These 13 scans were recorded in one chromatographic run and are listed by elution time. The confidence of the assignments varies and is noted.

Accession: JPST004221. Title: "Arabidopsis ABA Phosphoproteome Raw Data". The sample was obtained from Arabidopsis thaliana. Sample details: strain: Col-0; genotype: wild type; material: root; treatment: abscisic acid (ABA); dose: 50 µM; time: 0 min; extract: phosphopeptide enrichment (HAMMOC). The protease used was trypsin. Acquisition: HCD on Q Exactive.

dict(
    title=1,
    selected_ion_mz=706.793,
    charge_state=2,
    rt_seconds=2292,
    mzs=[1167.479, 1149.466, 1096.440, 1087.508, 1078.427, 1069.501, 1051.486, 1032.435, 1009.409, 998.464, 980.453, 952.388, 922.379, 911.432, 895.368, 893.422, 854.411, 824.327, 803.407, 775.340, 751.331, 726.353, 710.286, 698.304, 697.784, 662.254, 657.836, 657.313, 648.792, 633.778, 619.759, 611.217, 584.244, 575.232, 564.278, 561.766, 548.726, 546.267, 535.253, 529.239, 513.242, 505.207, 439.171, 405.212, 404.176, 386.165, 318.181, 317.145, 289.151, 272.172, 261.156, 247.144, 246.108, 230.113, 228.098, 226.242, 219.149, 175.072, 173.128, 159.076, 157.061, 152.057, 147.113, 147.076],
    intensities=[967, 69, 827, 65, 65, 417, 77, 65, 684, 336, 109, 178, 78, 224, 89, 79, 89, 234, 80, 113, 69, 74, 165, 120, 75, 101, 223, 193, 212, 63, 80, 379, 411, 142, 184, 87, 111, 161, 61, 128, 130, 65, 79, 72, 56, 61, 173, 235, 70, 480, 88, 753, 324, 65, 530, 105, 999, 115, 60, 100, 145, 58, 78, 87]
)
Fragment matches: 147.08 a2, 147.11 y1, 157.06 b2-H2O, 159.08 int. SA, 175.07 b2, 228.10 b3-H2O, 230.11 int. SAA, 246.11 b3, 261.16 y2, 289.15 a4, 317.15 b4, 386.17 b5-H2O, 404.18 b5, 505.21 y8++, 535.25 y10-H3PO4++, 548.73 y9++, 564.28 y5-H3PO4, 584.24 y10++, 619.76 y11++, 662.25 y5, 697.78 parent-H2O++, 751.33 b8, 775.34 y6, 911.43 y8-H3PO4, 922.38 y7, 998.46 y9-H3PO4, 1009.41 y8, 1032.44 y9-CH4SO, 1069.50 y10-H3PO4, 1078.43 y9-H2O, 1096.44 y9, 1149.47 y10-H2O, 1167.48 y10
Match: SSAASSM[Oxidation]ISS[Phospho]FNK, 0.80 / SSAASSM[Oxidation]IS[Phospho]SFNK, 0.20
The site of the modification is ambiguous.

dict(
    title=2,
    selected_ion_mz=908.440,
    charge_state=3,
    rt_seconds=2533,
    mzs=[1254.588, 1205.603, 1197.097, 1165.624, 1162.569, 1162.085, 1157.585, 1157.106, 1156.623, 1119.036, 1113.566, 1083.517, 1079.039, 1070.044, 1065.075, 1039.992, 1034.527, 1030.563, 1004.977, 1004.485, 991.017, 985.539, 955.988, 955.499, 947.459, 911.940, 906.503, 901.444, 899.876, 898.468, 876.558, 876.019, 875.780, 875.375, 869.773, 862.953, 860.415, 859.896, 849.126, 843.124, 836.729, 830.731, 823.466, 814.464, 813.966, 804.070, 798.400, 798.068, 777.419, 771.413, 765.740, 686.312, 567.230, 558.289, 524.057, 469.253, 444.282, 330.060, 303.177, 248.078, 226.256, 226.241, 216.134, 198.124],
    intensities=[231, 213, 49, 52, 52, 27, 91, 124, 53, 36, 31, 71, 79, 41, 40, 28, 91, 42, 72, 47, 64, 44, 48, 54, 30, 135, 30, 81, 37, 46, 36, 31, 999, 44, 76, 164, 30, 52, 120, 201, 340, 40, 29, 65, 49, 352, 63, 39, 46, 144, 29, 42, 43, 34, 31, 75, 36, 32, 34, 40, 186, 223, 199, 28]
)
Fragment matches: 198.12 b2-H2O, 216.13 b2, 303.18 y2, 469.25 y4-H3PO4, 558.29 b6, 567.23 y4, 836.73 y23+++, 862.95 y15-H3PO4++, 875.78 parent-H3PO4+++, 898.47 y16-H3PO4++, 901.44 b10, 911.94 y15++, 947.46 y16++, 955.50 y17-H3PO4++, 991.02 y18-H3PO4++, 1004.49 y17++, 1034.53 y19-H3PO4++, 1039.99 y18++, 1070.04 b21-H2O++, 1079.04 b21++, 1083.52 y19++, 1113.57 y21-H3PO4++, 1119.04 y20++, 1162.09 b23-H3PO4++, 1205.60 y23-H3PO4++, 1254.59 y23++
Match: SKPSSASANAPPTLRPAS[Phospho]TRVPS[Phospho]QR, 0.50 / SKPSSASANAPPTLRPAST[Phospho]RVPS[Phospho]QR, 0.20 / SKPSSASANAPPT[Phospho]LRPASTRVPS[Phospho]QR, 0.20
The site of the modification is ambiguous.

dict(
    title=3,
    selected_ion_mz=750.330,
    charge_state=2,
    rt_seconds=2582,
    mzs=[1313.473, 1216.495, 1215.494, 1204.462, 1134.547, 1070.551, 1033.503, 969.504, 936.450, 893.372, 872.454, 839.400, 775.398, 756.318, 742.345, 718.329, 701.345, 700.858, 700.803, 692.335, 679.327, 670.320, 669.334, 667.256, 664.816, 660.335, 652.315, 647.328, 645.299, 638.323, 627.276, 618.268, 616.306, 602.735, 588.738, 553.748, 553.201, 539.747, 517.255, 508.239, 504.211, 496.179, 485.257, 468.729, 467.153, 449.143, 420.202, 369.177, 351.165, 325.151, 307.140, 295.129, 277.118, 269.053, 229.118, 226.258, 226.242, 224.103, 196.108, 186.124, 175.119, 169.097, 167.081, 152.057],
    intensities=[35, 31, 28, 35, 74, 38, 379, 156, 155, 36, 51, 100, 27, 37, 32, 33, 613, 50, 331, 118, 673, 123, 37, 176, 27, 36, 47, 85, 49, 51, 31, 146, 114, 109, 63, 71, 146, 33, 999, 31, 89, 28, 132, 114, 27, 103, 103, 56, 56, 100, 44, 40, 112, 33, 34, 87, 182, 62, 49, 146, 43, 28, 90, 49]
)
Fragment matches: 175.12 y1, 269.05 b2, 369.18 b4-H3PO4, 420.20 y6++, 449.14 b4-H2O, 467.15 b4, 468.73 y7++, 485.26 y8-CH4SO++, 517.26 y8++, 616.31 y10++, 645.30 y4, 660.34 b7-H3PO4, 701.35 parent-H3PO4++, 718.33 parent-CH4SO++, 742.35 y5, 775.40 y6-CH4SO, 839.40 y6, 872.45 y7-CH4SO, 936.45 y7, 969.50 y8-CH4SO, 1033.50 y8, 1070.55 y9-CH4SO, 1134.55 y9
Match: TS[Phospho]PTPPPPHWM[Oxidation]R, 0.75 / T[Phospho]SPTPPPPHWM[Oxidation]R, 0.20
The site of the modification is ambiguous.

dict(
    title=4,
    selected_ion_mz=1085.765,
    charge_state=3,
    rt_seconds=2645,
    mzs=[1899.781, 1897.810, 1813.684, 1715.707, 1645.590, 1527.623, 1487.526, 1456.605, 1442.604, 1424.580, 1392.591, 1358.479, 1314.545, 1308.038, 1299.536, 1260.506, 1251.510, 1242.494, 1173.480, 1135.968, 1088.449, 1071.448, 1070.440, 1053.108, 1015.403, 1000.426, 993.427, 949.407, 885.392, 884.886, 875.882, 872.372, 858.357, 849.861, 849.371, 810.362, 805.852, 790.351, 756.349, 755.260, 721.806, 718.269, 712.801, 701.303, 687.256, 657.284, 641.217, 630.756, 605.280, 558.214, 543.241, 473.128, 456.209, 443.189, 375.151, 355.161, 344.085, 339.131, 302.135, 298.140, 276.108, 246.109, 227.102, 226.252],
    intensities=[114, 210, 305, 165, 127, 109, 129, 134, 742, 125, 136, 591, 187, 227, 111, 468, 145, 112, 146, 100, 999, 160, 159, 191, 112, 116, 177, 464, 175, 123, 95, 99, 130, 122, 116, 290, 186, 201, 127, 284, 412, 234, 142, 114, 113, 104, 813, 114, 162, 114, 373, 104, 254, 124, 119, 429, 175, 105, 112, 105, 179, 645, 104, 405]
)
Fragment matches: 227.10 int. EP, 246.11 y3-H3PO4, 298.14 int. AEP, 344.09 y3, 355.16 int. PEQ, 375.15 y4-H3PO4, 443.19 b5, 456.21 int. PASAE, 473.13 y4, 543.24 y6-H3PO4, 558.21 b6, 641.22 y6, 657.28 y7-H3PO4, 687.26 b7, 712.80 b14-H2O++, 718.27 int. PM[Oxidation]ETEN, 721.81 b14++, 755.26 y7, 805.85 b16++, 849.37 b17++, 872.37 b9, 875.88 b18-H2O++, 884.89 b18++, 885.39 b18++ isotope, 949.41 b19++, 1053.11 parent-H3PO4+++, 1070.44 b11-H2O, 1071.45 b21++, 1088.45 b11, 1135.97 b22++, 1242.49 b24-NH3++, 1260.51 y12-H3PO4, 1299.54 b25-NH3++, 1308.04 b25++, 1314.55 b13, 1358.48 y12, 1424.58 b14-H2O, 1442.60 b14, 1456.61 b28++, 1487.53 y13, 1645.59 y15, 1715.71 y17-H3PO4, 1813.68 y17, 1897.81 b19
Match: GGEQADEGKSEPEQPASAEPM[Oxidation]ETENPAEGST[Phospho], 0.75 / GGEQADEGKSEPEQPASAEPM[Oxidation]ETENPAEGS[Phospho]T, 0.20
The site of the modification is ambiguous.

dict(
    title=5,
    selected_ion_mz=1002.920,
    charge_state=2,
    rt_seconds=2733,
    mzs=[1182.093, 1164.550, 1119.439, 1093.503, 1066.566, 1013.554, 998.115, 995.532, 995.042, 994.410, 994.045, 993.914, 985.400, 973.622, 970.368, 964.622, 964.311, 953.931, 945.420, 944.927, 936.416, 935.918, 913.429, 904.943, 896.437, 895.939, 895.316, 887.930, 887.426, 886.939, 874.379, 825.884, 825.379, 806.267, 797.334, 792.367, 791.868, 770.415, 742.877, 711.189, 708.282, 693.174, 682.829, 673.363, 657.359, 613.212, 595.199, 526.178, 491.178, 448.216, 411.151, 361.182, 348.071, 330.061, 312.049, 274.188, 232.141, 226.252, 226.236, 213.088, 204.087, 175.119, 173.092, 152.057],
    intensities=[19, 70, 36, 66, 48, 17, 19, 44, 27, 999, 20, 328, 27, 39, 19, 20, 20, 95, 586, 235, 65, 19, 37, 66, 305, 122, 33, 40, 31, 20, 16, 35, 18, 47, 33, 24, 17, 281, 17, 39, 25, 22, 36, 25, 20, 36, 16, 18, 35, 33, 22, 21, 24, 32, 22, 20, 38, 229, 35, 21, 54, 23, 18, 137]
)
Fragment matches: 175.12 y1, 232.14 y2, 361.18 y3, 448.22 y4, 673.36 y6, 682.83 y13++, 711.19 b6-NH3, 770.42 y7, 825.38 y16-H3PO4++, 825.88 y16-H3PO4++ isotope, 895.32 b8-NH3, 913.43 b9-H3PO4, 953.93 parent-H3PO4++, 993.91 parent-H2O++, 994.41 parent-NH3++, 995.53 y10-H3PO4, 1066.57 y11-H3PO4, 1093.50 y10, 1164.55 y11
Match: QES[Phospho]TDSLAVGS[Phospho]PPKSEGR, 0.55 / QEST[Phospho]DSLAVGS[Phospho]PPKSEGR, 0.45
The site of the modification is ambiguous.
Species: Arabidopsis thaliana

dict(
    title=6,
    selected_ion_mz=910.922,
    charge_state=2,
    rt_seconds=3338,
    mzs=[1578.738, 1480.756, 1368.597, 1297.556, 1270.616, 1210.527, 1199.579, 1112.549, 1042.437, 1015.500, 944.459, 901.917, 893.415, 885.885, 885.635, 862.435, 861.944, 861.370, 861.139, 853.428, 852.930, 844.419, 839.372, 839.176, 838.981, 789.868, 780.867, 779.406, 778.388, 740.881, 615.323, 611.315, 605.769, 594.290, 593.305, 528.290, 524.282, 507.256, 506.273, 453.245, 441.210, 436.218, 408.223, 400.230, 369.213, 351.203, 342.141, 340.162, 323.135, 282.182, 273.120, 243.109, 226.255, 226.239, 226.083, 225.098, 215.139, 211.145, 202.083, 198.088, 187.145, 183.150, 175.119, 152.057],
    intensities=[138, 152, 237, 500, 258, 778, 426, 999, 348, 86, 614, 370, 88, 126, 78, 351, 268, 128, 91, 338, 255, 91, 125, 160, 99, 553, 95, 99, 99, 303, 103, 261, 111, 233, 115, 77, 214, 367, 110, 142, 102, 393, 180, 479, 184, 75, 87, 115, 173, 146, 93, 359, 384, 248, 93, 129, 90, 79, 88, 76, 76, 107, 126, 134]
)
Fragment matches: 175.12 y1, 183.15 int. PL-CO, 211.15 int. PL, 225.10 b2-H2O, 226.08 b2-NH3, 243.11 b2, 282.18 int. PLA, 323.14 b3-NH3, 340.16 b3, 369.21 int. PLAS, 400.23 y3, 436.22 b4-NH3, 441.21 int. SQPQ, 453.25 b4, 506.27 b5-H2O, 507.26 b5-NH3, 524.28 b5, 528.29 y4, 593.31 b6-H2O, 594.29 b6-NH3, 605.77 y10++, 611.32 b6, 615.32 y5, 740.88 y14-H3PO4++, 778.39 y6, 779.41 b8, 780.87 y14-H2O++, 789.87 y14++, 901.92 parent-H2O++, 944.46 y8-H3PO4, 1015.50 y9-H3PO4, 1042.44 y8, 1112.55 y10-H3PO4, 1199.58 y11-H3PO4, 1210.53 y10, 1270.62 y12-H3PO4, 1297.56 y11, 1368.60 y12, 1480.76 y14-H3PO4, 1578.74 y14
Match: QNPLASPAPS[Phospho]YSQPQR, 0.98
Theoretical neutral mass: 1819.8254 Da
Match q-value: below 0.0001

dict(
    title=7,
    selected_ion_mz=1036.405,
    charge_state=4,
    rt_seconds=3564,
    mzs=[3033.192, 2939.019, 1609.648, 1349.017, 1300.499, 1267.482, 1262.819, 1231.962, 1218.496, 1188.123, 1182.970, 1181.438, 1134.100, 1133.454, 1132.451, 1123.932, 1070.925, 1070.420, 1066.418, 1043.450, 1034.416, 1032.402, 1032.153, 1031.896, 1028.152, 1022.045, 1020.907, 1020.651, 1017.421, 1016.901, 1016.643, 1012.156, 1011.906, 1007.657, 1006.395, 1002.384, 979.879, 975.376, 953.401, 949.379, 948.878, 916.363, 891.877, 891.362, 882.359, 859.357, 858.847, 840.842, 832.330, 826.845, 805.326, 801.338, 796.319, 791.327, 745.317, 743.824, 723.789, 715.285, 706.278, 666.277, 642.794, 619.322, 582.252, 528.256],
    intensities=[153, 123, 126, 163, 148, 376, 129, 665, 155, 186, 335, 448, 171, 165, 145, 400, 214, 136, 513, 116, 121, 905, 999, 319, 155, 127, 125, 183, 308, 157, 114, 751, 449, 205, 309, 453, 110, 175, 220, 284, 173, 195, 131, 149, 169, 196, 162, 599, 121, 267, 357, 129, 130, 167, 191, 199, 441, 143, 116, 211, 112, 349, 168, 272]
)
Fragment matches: 528.26 y8++, 582.25 b5, 619.32 y5, 642.79 y10++, 666.28 b11++, 715.29 b12-NH3++, 723.79 b12++, 743.82 y12++, 745.32 b6, 796.32 b13-H2O++, 801.34 y13++, 805.33 b13++, 826.85 y14-CH4SO++, 832.33 b14-NH3++, 840.84 b14++, 858.85 y14++, 859.36 b7, 882.36 b15-H2O++, 891.36 b15++, 916.36 y15++, 948.88 b16++, 949.38 b16++ isotope, 953.40 y17-H3PO4++, 1002.38 y17++, 1006.40 b17++, 1011.91 parent-H3PO4++++, 1012.16 parent-H3PO4++++ isotope, 1017.42 y19-H3PO4++, 1031.90 parent-H2O++++, 1032.15 parent-NH3++++, 1032.40 parent-NH3++++ isotope, 1034.42 y19-CH4SO++, 1066.42 y19++, 1070.42 b19++, 1070.93 b19++ isotope, 1123.93 y20++, 1132.45 y21-H3PO4++, 1181.44 y21++, 1182.97 y22-H3PO4++, 1218.50 y23-H3PO4++, 1231.96 y22++, 1267.48 y23++, 1349.02 y24++, 1609.65 b13
Match: DIESHYNKDNDDYATDDGAGDDDDSDNDLRS[Phospho]PLM[Oxidation]SR, 0.98
Theoretical neutral mass: 4141.5876 Da
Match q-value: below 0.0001
Species: Arabidopsis thaliana

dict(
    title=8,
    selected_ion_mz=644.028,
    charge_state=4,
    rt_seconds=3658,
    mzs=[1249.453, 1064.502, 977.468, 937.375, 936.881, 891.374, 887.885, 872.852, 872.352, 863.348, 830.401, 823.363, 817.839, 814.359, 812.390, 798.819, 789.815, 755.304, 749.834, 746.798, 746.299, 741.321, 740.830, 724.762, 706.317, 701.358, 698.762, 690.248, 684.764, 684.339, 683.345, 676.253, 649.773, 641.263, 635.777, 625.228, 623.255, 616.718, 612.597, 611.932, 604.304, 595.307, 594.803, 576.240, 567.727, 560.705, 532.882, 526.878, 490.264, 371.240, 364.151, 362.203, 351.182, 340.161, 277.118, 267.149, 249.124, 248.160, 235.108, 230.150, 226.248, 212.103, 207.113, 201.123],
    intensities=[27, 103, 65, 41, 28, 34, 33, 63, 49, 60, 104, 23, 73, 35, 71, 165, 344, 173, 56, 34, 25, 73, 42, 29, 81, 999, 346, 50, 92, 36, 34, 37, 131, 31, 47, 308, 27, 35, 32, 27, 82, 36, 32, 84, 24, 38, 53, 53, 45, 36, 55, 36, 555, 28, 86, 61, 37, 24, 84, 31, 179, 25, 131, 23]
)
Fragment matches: 201.12 int. IS, 207.11 b4-H3PO4++, 212.10 int. PN, 230.15 b2, 235.11 int. SF, 248.16 y2, 249.12 int. EF-CO, 277.12 int. EF, 340.16 int. PNQ, 351.18 y6++, 362.20 y3, 364.15 int. SFE, 490.26 y4, 532.88 b13+++, 560.71 b9++, 576.24 b10-H3PO4++, 604.30 y5, 616.72 b10-NH3++, 625.23 b5, 649.77 b11-H3PO4++, 683.35 y6-H2O, 690.25 b11-NH3++, 698.76 b11++, 701.36 y6, 706.32 b12-H3PO4++, 746.30 b12-H2O++, 746.80 b12-H2O++ isotope, 749.83 b13-H3PO4++, 755.30 b12++, 789.82 b13-H2O++, 798.82 b13++, 812.39 y7-H2O, 823.36 b14-H3PO4++, 830.40 y7, 863.35 b14-H2O++, 872.35 b14++, 872.85 b14++ isotope, 887.89 b15-H3PO4++, 936.88 b15++, 937.38 b15++ isotope, 977.47 y8, 1064.50 y9, 1249.45 b10
Match: TKNS[Phospho]NHDENEFISFEPNQNTK, 0.90 / T[Phospho]KNSNHDENEFISFEPNQNTK, 0.05
The site of the modification is ambiguous.
Theoretical neutral mass: 2572.0867 Da
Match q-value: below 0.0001

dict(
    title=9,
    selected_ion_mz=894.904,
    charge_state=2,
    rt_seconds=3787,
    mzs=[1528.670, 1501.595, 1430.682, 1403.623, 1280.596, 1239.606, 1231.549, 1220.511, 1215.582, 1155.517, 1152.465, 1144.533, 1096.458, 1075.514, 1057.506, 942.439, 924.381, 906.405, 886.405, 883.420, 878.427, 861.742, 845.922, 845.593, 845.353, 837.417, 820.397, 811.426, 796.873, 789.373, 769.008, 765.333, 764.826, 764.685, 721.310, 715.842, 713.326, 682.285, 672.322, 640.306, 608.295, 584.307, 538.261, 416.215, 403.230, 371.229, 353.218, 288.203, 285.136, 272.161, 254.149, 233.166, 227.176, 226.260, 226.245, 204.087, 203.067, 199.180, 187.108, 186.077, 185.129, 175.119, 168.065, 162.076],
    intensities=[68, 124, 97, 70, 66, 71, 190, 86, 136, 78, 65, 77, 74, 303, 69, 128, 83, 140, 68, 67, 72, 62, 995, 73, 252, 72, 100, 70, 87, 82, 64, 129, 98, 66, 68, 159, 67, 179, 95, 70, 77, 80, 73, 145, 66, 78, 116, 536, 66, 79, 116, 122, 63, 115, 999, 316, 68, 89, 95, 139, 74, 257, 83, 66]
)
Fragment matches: 175.12 y1, 233.17 a2, 288.20 y2, 403.23 y3, 538.26 y9++, 608.30 y11-H3PO4++, 672.32 y13-H3PO4++, 715.84 y14-H3PO4++, 721.31 y13++, 764.83 y14++, 765.33 y14++ isotope, 789.37 y15-H3PO4++, 1057.51 y9-H2O, 1075.51 y9, 1144.53 y10-H3PO4, 1215.58 y11-H3PO4, 1403.62 b14-H3PO4, 1501.60 b14
Match: LFSGAAS[Phospho]PTSSHYDIR, 0.99
Theoretical neutral mass: 1787.7880 Da

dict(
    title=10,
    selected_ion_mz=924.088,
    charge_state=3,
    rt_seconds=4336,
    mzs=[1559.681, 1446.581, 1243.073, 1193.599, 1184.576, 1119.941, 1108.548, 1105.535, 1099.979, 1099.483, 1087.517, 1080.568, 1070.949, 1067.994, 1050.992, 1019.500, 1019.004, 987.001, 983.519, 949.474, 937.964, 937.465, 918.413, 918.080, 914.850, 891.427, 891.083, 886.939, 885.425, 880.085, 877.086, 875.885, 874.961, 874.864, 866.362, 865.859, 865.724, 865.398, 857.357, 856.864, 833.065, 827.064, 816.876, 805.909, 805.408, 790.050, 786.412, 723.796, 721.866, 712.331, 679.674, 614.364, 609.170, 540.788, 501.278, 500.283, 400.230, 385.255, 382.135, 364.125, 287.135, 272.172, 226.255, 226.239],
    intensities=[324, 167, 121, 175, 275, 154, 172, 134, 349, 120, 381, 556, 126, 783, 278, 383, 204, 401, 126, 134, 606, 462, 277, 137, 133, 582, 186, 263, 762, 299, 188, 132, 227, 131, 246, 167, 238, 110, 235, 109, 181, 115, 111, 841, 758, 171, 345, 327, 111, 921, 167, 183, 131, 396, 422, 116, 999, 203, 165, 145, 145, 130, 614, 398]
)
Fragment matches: 272.17 y2, 287.14 b3, 385.26 y3, 500.28 y4, 540.79 y10++, 805.41 y15++, 805.91 y15++ isotope, 886.94 y16++, 891.43 parent-H3PO4+++, 918.08 parent-H2O+++, 918.41 parent-NH3+++, 937.47 y17++, 937.96 y17++ isotope, 983.52 y9, 987.00 y18++, 1080.57 y10, 1108.55 y20++
Match: SAQTS[Phospho]NEVTYPAHSHPPASLDDLPR, 0.55 / SAQT[Phospho]SNEVTYPAHSHPPASLDDLPR, 0.30 / S[Phospho]AQTSNEVTYPAHSHPPASLDDLPR, 0.05
The site of the modification is ambiguous.

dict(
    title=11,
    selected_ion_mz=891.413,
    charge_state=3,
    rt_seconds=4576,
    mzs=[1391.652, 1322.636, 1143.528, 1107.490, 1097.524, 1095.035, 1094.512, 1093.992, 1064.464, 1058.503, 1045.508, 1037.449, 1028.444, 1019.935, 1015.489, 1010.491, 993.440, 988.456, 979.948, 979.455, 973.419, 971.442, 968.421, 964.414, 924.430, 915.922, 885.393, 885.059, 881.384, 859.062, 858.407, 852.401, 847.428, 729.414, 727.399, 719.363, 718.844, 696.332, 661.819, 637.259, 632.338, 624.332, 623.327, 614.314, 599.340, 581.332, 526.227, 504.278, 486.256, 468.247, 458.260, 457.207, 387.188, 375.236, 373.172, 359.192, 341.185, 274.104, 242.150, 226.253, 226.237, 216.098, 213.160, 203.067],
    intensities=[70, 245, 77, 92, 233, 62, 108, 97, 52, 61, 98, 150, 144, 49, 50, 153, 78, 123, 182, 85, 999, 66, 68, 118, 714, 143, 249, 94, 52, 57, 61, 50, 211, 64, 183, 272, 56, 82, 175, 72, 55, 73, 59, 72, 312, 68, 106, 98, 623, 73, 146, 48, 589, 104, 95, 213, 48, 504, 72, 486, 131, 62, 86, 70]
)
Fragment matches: 203.07 b2, 213.16 int. IV, 216.10 int. SQ, 242.15 int. IQ, 274.10 b3, 359.19 a4, 375.24 y3, 387.19 b4, 457.21 int. PSGSQ, 458.26 a5, 468.25 b5-H2O, 486.26 b5, 504.28 y4, 581.33 b6-H2O, 599.34 b6, 632.34 y5, 661.82 y11++, 696.33 y12-H3PO4++, 719.36 y6, 727.40 b7, 847.43 y7, 881.38 y15++, 924.43 y17-H3PO4++, 964.41 y17-H2O++, 973.42 y17++, 988.46 y18-H3PO4++, 1010.49 y8, 1028.44 y18-H2O++, 1037.45 y18++, 1093.99 y19++, 1097.52 y9, 1143.53 y20++, 1322.64 y11, 1391.65 y12-H3PO4
Match: SDAIVIQPSGSQS[Phospho]PQSYQSQESLR, 0.95
Theoretical neutral mass: 2671.2127 Da

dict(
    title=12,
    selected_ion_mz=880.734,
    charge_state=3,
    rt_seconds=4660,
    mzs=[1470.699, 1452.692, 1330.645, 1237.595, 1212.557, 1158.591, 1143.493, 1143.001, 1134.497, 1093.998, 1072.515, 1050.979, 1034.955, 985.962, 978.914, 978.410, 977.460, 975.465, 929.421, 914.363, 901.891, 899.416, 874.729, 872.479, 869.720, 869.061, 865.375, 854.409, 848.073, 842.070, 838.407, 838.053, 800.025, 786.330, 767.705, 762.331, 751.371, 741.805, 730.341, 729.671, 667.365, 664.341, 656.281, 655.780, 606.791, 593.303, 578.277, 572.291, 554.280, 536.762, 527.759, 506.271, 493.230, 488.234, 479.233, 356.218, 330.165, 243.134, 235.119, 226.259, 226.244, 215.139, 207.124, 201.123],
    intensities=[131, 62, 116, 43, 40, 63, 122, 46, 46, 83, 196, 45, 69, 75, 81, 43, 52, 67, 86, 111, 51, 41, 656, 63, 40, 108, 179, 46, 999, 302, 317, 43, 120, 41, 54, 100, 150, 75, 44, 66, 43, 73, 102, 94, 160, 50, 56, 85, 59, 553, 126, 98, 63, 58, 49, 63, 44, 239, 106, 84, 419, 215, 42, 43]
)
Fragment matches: 201.12 int. LS, 207.12 int. PH-CO, 215.14 a2, 235.12 int. PH, 243.13 b2, 330.17 int. LSE, 356.22 b3, 479.23 y9-H2O++, 488.23 y9++, 506.27 y4, 527.76 y10-H2O++, 536.76 y10++, 554.28 b5-H2O, 572.29 b5, 578.28 y11-H3PO4++, 593.30 y5, 606.79 y12-H3PO4++, 655.78 y12++, 656.28 y12++ isotope, 664.34 y6, 667.37 b6-H2O, 741.81 y14++, 751.37 y7, 762.33 y21+++, 800.03 y22+++, 838.41 y8, 848.07 parent-H3PO4+++, 865.38 y17-H3PO4++, 874.73 parent-H2O+++, 901.89 b16++, 914.36 y17++, 929.42 y18-H3PO4++, 975.47 y9, 978.41 y18++, 978.91 y18++ isotope, 985.96 y19-H3PO4++, 1034.96 y19++, 1072.52 y10, 1094.00 y21-H3PO4++, 1143.00 y21++, 1143.49 y21++ isotope, 1158.59 b10, 1330.65 b12, 1470.70 b14-H3PO4
Match: ELLSELKSEEGDGT[Phospho]PHSSASPFSR, 0.99
Theoretical neutral mass: 2639.1752 Da
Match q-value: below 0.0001

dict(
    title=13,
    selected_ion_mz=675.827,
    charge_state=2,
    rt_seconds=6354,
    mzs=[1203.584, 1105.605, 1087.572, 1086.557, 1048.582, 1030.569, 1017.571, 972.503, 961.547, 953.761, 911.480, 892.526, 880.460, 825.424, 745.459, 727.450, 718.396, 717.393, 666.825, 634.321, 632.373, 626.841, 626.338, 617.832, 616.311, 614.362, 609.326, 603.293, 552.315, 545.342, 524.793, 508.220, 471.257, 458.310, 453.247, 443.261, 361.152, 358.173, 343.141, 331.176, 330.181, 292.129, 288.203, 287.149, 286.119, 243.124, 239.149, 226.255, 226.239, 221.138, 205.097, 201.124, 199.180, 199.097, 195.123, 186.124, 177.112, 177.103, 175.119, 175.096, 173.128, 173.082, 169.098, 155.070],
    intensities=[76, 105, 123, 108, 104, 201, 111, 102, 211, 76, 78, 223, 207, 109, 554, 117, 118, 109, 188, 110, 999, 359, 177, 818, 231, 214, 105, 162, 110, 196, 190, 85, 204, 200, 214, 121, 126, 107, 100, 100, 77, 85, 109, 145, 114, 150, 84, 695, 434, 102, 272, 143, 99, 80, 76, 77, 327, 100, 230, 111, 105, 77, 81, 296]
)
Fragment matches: 175.12 y1, 177.10 a2, 205.10 b2, 288.20 y2, 292.13 b3, 361.15 b4-H3PO4, 458.31 y4, 508.22 b5-H3PO4, 524.79 y10-H3PO4++, 545.34 y5, 614.36 y6-H2O, 626.84 parent-H3PO4++, 632.37 y6, 666.83 parent-H2O++, 727.45 y7-H2O, 745.46 y7, 892.53 y8, 961.55 y9-H3PO4, 1048.58 y10-H3PO4, 1105.61 y11-H3PO4, 1203.58 y11
Match: FGSS[Phospho]FLSSGLIR, 0.98
Theoretical neutral mass: 1349.6381 Da
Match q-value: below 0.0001